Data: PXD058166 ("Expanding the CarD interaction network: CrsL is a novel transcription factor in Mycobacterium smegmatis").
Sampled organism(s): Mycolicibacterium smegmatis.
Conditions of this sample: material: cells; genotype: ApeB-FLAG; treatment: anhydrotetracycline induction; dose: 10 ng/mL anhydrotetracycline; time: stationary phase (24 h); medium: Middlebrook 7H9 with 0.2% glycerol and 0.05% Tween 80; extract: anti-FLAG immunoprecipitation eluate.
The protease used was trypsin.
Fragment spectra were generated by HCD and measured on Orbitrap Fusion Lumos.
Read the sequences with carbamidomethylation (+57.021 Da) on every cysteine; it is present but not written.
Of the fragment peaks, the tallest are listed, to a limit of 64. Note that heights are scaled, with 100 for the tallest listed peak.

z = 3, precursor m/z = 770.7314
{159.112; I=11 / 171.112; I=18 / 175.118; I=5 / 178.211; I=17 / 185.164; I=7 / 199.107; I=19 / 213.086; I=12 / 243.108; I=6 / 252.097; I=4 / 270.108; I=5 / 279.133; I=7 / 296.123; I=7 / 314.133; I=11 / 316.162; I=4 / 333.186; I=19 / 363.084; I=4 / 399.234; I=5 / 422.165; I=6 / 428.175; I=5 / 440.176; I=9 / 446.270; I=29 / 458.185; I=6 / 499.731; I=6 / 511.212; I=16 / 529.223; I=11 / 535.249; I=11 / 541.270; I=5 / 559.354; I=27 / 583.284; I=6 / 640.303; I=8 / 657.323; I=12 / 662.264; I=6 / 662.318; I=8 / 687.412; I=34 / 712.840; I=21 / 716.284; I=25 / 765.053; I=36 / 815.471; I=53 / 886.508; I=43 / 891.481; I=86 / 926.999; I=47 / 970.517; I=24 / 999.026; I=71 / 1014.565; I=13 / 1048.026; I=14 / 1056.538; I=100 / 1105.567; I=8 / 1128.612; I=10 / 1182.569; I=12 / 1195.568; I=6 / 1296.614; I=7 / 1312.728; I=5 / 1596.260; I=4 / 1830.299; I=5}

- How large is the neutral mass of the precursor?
  2309.172 Da, obtained as 3 × (m/z − 1.00728).

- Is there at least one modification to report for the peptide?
  None.

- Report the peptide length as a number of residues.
  The peptide is 22 residues long.

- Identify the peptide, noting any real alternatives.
  TPDGSAPTRDALNQAQQIISAR
Confidence: 99%

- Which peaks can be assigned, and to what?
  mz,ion
175.118,y1
333.186,y3
446.270,y4
559.354,y5
687.412,y6
815.471,y7
886.508,y8
1014.565,y9
1128.612,y10
1312.728,y12
891.481,y16^2
926.999,y17^2
970.517,y18^2
999.026,y19^2
1056.538,y20^2
199.107,b2
314.133,b3
458.185,b5
529.223,b6
499.731,b10^2
535.249,b11^2
1182.569,b12
1296.614,b13
712.840,b14^2
316.162,y3-17
399.234,y7-18^2
1048.026,y20-17^2
296.123,b3-18
440.176,b5-18
511.212,b6-18
171.112,a2
765.053,parent-17^3
213.086,internal PD
243.108,internal NQ
270.108,internal PDG
428.175,internal PDGSA
541.270,internal PTRDA